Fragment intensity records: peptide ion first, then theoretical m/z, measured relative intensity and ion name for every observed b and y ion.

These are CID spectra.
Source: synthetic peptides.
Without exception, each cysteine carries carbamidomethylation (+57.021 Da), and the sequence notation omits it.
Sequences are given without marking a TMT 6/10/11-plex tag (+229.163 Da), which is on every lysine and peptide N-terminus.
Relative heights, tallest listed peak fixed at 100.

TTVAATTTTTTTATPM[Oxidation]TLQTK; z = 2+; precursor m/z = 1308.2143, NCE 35
BEGIN PEAKS
> 1943.0204 10% "y16"
> 1841.9728 14% "y15"
> 1740.9250 17% "y14"
> 1639.8774 17% "y13"
> 1552.8268 97% "b14"
> 1538.8297 21% "y12"
> 1451.7791 21% "b13"
> 1437.7821 28% "y11"
> 1380.7419 17% "b12"
> 1336.7344 28% "y10"
> 1279.6943 24% "b11"
> 1235.6866 34% "y9"
> 1178.6466 17% "b10"
> 1164.6495 52% "y8"
> 1143.1090 7% "y20^2+"
> 1092.5852 7% "y19^2+"
> 1077.5989 17% "b9"
> 1063.6019 100% "y7"
> 976.5513 17% "b8"
> 972.0139 3% "y16^2+"
> 875.5035 17% "b7"
> 819.5137 7% "y5"
> 774.4559 21% "b6"
> 769.9185 3% "y12^2+"
> 719.3947 3% "y11^2+"
> 718.4661 7% "y4"
> 673.4082 28% "b5"
> 605.3820 17% "y3"
> 602.3711 21% "b4"
> 531.3340 14% "b3"
> 477.3234 10% "y2"
> 432.2656 3% "b2"
> 376.2757 7% "y1"
END PEAKS

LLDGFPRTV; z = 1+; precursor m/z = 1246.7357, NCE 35
BEGIN PEAKS
> 1129.6567 5% "b8"
> 1028.6090 7% "b7"
> 904.4887 1% "y8"
> 791.4046 2% "y7"
> 775.4551 12% "b5"
> 676.3777 100% "y6"
> 628.3867 3% "b4"
> 571.3653 9% "b3"
> 472.2878 3% "y4"
> 456.3383 1% "b2"
END PEAKS

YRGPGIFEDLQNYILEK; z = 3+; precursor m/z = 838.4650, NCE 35
BEGIN PEAKS
> 1619.8379 1% "b12"
> 1505.7950 3% "b11"
> 1377.7365 2% "b10"
> 1364.7623 3% "y9"
> 1264.6523 6% "b9"
> 1249.7354 17% "y8"
> 1149.6254 2% "b8"
> 1136.6512 5% "y7"
> 1069.5596 24% "b16^2+"
> 1061.0807 5% "y16^2+"
> 1020.5828 2% "b7"
> 1008.5927 17% "y6"
> 1005.0383 18% "b15^2+"
> 983.0302 1% "y15^2+"
> 954.5194 1% "y14^2+"
> 948.4963 65% "b14^2+"
> 894.5498 17% "y5"
> 891.9543 84% "b13^2+"
> 873.5144 3% "b6"
> 820.9403 3% "y11^2+"
> 810.4226 65% "b12^2+"
> 760.4304 1% "b5"
> 753.4011 24% "b11^2+"
> 747.4061 2% "y10^2+"
> 731.4865 38% "y4"
> 703.4089 2% "b4"
> 689.3718 18% "b10^2+"
> 682.8848 2% "y9^2+"
> 632.8298 100% "b9^2+"
> 618.4024 67% "y3"
> 606.3561 2% "b3"
> 575.3163 10% "b8^2+"
> 549.3347 2% "b2"
> 510.7950 3% "b7^2+"
> 505.3183 33% "y2"
> 504.8000 3% "y6^2+"
> 437.2608 1% "b6^2+"
> 376.2757 23% "y1"
END PEAKS

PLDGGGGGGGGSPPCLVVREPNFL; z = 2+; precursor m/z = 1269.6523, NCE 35
BEGIN PEAKS
> 1983.9706 58% "y21"
> 1926.9491 3% "y20"
> 1919.9958 4% "b19"
> 1869.9276 4% "y19"
> 1812.9061 4% "y18"
> 1763.8948 6% "b18"
> 1755.8846 6% "y17"
> 1698.8632 4% "y16"
> 1664.8264 4% "b17"
> 1641.8418 5% "y15"
> 1584.8203 5% "y14"
> 1565.7579 5% "b16"
> 1527.7988 5% "y13"
> 1452.6740 4% "b15"
> 1440.7667 47% "y12"
> 1343.7140 5% "y11"
> 1292.6432 3% "b14"
> 1246.6613 20% "y10"
> 1204.1050 32% "b23^2+"
> 1195.5905 19% "b13"
> 1130.5707 28% "b22^2+"
> 1106.5444 9% "y23^2+"
> 1098.5377 45% "b12"
> 1086.6306 11% "y9"
> 1073.5493 11% "b21^2+"
> 1050.0023 9% "y22^2+"
> 1025.0228 28% "b20^2+"
> 1011.5057 26% "b11"
> 992.4889 5% "y21^2+"
> 973.5466 11% "y8"
> 963.9781 6% "y20^2+"
> 960.5016 14% "b19^2+"
> 954.4843 10% "b10"
> 935.4674 6% "y19^2+"
> 906.9567 4% "y18^2+"
> 897.4628 9% "b9"
> 878.4460 5% "y17^2+"
> 874.4781 12% "y7"
> 840.4413 9% "b8"
> 821.4245 5% "y15^2+"
> 792.9138 2% "y14^2+"
> 783.4199 8% "b7"
> 775.4097 11% "y6"
> 764.4030 4% "y13^2+"
> 726.3984 8% "b6"
> 720.8870 2% "y12^2+"
> 669.3769 5% "b5"
> 619.3086 2% "y5"
> 612.3555 6% "b4"
> 555.3340 100% "b3"
> 490.2660 3% "y4"
> 440.3070 8% "b2"
> 393.2133 1% "y3"
END PEAKS

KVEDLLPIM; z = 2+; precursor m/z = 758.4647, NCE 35
BEGIN PEAKS
> 1156.7341 62% "b6"
> 1043.6501 8% "b5"
> 930.5660 7% "b4"
> 815.5391 1% "b3"
> 686.4965 1% "b2"
> 683.9391 51% "b8^2+"
> 627.3971 32% "b7^2+"
> 587.4281 1% "b1"
> 578.8707 100% "b6^2+"
> 522.3287 31% "b5^2+"
> 473.2792 2% "y4"
> 465.7867 9% "b4^2+"
> 360.1952 14% "y3"
END PEAKS

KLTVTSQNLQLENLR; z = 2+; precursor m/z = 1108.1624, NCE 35
BEGIN PEAKS
> 1928.1217 5% "b13"
> 1814.0787 25% "b12"
> 1685.0361 15% "b11"
> 1628.8966 85% "y14"
> 1571.9521 25% "b10"
> 1515.8125 95% "y13"
> 1443.8936 30% "b9"
> 1414.7649 55% "y12"
> 1330.8094 40% "b8"
> 1315.6964 95% "y11"
> 1216.7666 30% "b7"
> 1214.6488 40% "y10"
> 1127.6167 20% "y9"
> 1088.7080 10% "b6"
> 1021.1065 30% "b14^2+"
> 1001.6760 40% "b5"
> 999.5582 45% "y8"
> 964.5645 40% "b13^2+"
> 907.5430 25% "b12^2+"
> 900.6282 50% "b4"
> 885.5153 25% "y7"
> 843.0217 15% "b11^2+"
> 801.5599 60% "b3"
> 786.4797 65% "b10^2+"
> 772.4312 25% "y6"
> 758.4099 5% "y13^2+"
> 722.4504 40% "b9^2+"
> 700.5121 50% "b2"
> 665.9084 45% "b8^2+"
> 644.3726 25% "y5"
> 608.8869 10% "b7^2+"
> 587.4281 100% "b1"
> 531.2885 10% "y4"
> 402.2459 20% "y3"
END PEAKS

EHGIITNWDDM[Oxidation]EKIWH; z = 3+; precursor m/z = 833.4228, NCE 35
BEGIN PEAKS
> 1410.6851 4% "b10"
> 1318.6299 1% "y8"
> 1295.6582 4% "b9"
> 1180.6312 1% "b8"
> 1172.0958 20% "b15^2+"
> 1088.5760 1% "y6"
> 1079.0562 28% "b14^2+"
> 1070.5278 5% "y15^2+"
> 1022.5142 12% "b13^2+"
> 1001.9984 2% "y14^2+"
> 994.5519 4% "b7"
> 941.5406 2% "y5"
> 916.9456 1% "y12^2+"
> 860.4036 2% "y11^2+"
> 812.4980 100% "y4"
> 809.8797 1% "y10^2+"
> 779.4613 8% "b5"
> 752.8583 3% "y9^2+"
> 705.8462 5% "b10^2+"
> 666.3773 7% "b4"
> 659.8186 2% "y8^2+"
> 648.3327 3% "b9^2+"
> 602.3051 4% "y7^2+"
> 590.8193 3% "b8^2+"
> 553.2932 3% "b3"
> 544.7916 3% "y6^2+"
> 497.7796 2% "b7^2+"
> 496.2717 1% "b2"
> 471.2740 1% "y5^2+"
> 455.2401 1% "y3"
> 390.2343 1% "b5^2+"
> 359.2128 1% "b1"
> 342.1561 5% "y2"
> 333.6923 1% "b4^2+"
END PEAKS

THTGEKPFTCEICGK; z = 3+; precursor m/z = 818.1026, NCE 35
BEGIN PEAKS
> 1859.9725 2% "b12"
> 1356.7676 1% "b8"
> 1340.6541 45% "y9"
> 1243.6012 10% "y8"
> 1112.6465 41% "b6"
> 1096.5328 29% "y7"
> 1061.5449 27% "y14^2+"
> 1039.0160 12% "b14^2+"
> 1010.5052 12% "b13^2+"
> 995.4852 28% "y6"
> 993.0154 41% "y13^2+"
> 942.4916 45% "y12^2+"
> 930.4899 33% "b12^2+"
> 913.9809 6% "y11^2+"
> 873.9479 100% "b11^2+"
> 849.4596 48% "y10^2+"
> 835.4545 20% "y5"
> 809.4266 44% "b10^2+"
> 755.3885 44% "b5"
> 729.4113 22% "b9^2+"
> 706.4119 55% "y4"
> 678.8875 16% "b8^2+"
> 670.8306 6% "y9^2+"
> 626.3459 4% "b4"
> 605.3532 4% "b7^2+"
> 593.3278 66% "y3"
> 569.3245 9% "b3"
> 556.8268 49% "b6^2+"
> 548.7701 2% "y7^2+"
> 498.2462 2% "y6^2+"
> 468.2768 15% "b2"
> 433.2972 35% "y2"
> 418.2309 5% "y5^2+"
> 376.2757 46% "y1"
> 353.7096 1% "y4^2+"
> 331.2179 9% "b1"
> 313.6766 6% "b4^2+"
END PEAKS

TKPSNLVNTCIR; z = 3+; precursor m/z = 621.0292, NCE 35
BEGIN PEAKS
> 1198.7560 2% "b7"
> 1173.6045 23% "y10"
> 1099.6876 1% "b6"
> 1076.5518 1% "y9"
> 989.5197 6% "y8"
> 986.6035 1% "b5"
> 875.4767 10% "y7"
> 872.5605 1% "b4"
> 843.9843 24% "b11^2+"
> 787.4423 27% "b10^2+"
> 765.9348 23% "y11^2+"
> 762.3927 25% "y6"
> 707.4269 20% "b9^2+"
> 688.4758 6% "b2"
> 663.3243 25% "y5"
> 656.9031 31% "b8^2+"
> 599.8817 100% "b7^2+"
> 587.3058 6% "y10^2+"
> 550.3474 59% "b6^2+"
> 549.2814 9% "y4"
> 538.7795 2% "y9^2+"
> 493.8054 37% "b5^2+"
> 448.2337 2% "y3"
> 438.2420 1% "y7^2+"
> 436.7839 9% "b4^2+"
> 393.2679 2% "b3^2+"
> 344.7415 40% "b2^2+"
> 331.2179 10% "b1"
> 288.2030 2% "y2"
> 175.1190 1% "y1"
END PEAKS